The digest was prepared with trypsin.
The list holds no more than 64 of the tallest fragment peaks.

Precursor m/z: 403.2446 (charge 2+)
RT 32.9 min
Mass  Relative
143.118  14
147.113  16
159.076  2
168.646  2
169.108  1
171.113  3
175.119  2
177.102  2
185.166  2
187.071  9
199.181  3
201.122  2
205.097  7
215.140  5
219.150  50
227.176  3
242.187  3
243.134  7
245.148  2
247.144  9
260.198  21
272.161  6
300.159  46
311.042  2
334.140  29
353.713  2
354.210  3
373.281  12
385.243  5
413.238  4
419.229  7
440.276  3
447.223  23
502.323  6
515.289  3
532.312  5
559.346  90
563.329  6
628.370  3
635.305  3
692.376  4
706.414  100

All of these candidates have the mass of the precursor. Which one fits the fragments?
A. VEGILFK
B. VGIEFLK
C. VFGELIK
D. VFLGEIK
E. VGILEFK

C
Match counts for b and y ions: 3 for A, 4 for B, 8 for C, 6 for D and 3 for E.

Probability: 0.99
Interpreted peaks:
m/z 706.41: y6
m/z 559.35: y5
m/z 219.15: a2
m/z 334.14: int FGE
m/z 447.22: int FGEL
m/z 260.20: y2
m/z 147.11: y1
m/z 373.28: y3
m/z 247.14: b2
m/z 187.07: int GE
m/z 205.10: int FG
m/z 243.13: int EL
m/z 502.32: y4
m/z 215.14: int EL-28
m/z 413.24: int GELI
m/z 242.19: y2-18
m/z 199.18: int LI-28
m/z 227.18: int LI
m/z 353.71: y6(2+)
m/z 159.08: int GE-28
m/z 177.10: int FG-28